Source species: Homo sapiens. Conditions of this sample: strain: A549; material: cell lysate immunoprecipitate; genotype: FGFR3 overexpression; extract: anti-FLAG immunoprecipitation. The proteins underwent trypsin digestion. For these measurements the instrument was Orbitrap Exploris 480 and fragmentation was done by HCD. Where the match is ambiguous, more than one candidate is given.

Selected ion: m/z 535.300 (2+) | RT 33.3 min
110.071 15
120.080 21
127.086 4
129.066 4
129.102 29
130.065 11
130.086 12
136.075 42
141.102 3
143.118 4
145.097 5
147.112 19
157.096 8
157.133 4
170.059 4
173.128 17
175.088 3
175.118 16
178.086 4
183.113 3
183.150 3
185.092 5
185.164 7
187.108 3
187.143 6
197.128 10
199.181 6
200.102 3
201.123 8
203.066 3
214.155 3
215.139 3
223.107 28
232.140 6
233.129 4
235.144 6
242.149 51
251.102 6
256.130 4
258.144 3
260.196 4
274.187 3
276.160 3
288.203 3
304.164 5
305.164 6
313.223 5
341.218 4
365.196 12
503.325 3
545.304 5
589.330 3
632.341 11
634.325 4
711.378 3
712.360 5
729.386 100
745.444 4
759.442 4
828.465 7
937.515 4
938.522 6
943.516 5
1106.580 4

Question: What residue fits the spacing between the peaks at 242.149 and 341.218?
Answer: Spacing 99.069 -> valine (V), residue mass 99.068.

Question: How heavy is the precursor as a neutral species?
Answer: 1068.585 Da, the result of (m/z minus 1.00728) times 2.

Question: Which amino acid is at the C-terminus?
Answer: R, arginine.

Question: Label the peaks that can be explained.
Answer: 129.066: b2, 175.118: y1, 214.155: a3, 232.140: y2, 242.149: b3, 256.130: internal-PSA, 313.223: a4, 341.218: b4, 365.196: y7++, 545.304: y5, 632.341: y6, 711.378: y7-H2O, 712.360: y7-NH3, 729.386: y7, 828.465: y8

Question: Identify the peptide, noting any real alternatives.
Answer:
* GALVPSALEGR, probability 99%